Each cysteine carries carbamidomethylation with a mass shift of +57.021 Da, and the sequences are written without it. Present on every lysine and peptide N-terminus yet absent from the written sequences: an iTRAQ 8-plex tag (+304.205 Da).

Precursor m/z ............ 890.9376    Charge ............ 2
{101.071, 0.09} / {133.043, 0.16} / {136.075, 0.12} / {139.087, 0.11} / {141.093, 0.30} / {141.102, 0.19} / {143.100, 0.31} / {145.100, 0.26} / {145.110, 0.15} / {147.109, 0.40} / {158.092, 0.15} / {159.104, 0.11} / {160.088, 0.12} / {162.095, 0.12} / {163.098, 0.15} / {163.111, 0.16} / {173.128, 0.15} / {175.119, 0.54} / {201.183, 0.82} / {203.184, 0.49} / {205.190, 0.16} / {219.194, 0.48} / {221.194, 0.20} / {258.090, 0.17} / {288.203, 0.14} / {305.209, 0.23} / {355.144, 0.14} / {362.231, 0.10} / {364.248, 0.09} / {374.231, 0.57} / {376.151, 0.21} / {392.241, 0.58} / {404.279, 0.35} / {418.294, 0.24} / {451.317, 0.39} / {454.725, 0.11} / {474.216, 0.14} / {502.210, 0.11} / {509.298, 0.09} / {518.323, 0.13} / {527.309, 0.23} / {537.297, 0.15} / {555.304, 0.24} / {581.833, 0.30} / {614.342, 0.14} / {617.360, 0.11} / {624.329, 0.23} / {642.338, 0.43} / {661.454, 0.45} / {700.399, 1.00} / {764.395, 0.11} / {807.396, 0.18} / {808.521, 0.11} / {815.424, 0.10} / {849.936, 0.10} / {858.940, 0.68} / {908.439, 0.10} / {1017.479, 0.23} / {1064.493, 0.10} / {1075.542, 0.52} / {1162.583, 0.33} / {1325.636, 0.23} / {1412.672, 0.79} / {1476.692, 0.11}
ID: SYSPYDM[Oxidation]LESIR
Confidence in the match: 99%
Mods: oxidation on M7
Calculated monoisotopic mass: 1779.8656 Da
Error: -2.8 ppm
Intensity explained: 39%
Cleavages seen: 7 of 11
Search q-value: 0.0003
Observed mass: 1779.861 Da
Assigned peaks: y1 = 175.119 | y2 = 288.203 | y5 = 617.360 | y6 = 764.395 | b1 = 392.241 | b2 = 555.304 | b3 = 642.338 | b6 = 1017.479 | y1-NH3 = 158.092 | y6-CH4SO = 700.399 | y7-CH4SO = 815.424 | y9-CH4SO = 1075.542 | y11-CH4SO = 1325.636 | b2-H2O = 537.297 | b3-H2O = 624.329 | a1 = 364.248 | a2 = 527.309 | a3 = 614.342 | p-CH4SO++ = 858.940 | internal PYD = 376.151 | imm. Y = 136.075 | tag ion = 305.209

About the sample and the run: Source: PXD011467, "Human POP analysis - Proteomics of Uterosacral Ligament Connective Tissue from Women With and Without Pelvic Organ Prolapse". This one is from Homo sapiens. Cleaved with trypsin. The measurements were made on Q Exactive.